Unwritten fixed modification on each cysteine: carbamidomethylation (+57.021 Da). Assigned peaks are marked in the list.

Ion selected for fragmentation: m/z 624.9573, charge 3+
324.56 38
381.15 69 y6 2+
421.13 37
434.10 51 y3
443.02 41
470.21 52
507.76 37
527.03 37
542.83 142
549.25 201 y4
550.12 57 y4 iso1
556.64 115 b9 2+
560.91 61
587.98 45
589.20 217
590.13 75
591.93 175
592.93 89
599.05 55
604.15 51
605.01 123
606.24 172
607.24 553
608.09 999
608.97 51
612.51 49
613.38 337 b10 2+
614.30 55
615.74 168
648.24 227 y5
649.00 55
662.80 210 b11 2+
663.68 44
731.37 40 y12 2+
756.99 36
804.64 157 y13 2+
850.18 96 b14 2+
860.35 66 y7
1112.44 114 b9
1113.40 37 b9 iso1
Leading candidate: TYM(ox)PEM(ox)VEVLVDCVR
Conf.: 90%
Mods: oxidation on M3 and oxidation on M6
Chemical formula: C79H129N19O27S3
Calculated monoisotopic mass: 1871.8467 Da
Precursor mass error: +1.8 ppm
Share of listed intensity explained: 34%
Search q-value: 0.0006
Neutral mass: 1871.850 Da

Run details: The peptides result from digestion with trypsin. Fragmentation was carried out by CID. Expect fragment mass errors of up to 0.5 m/z.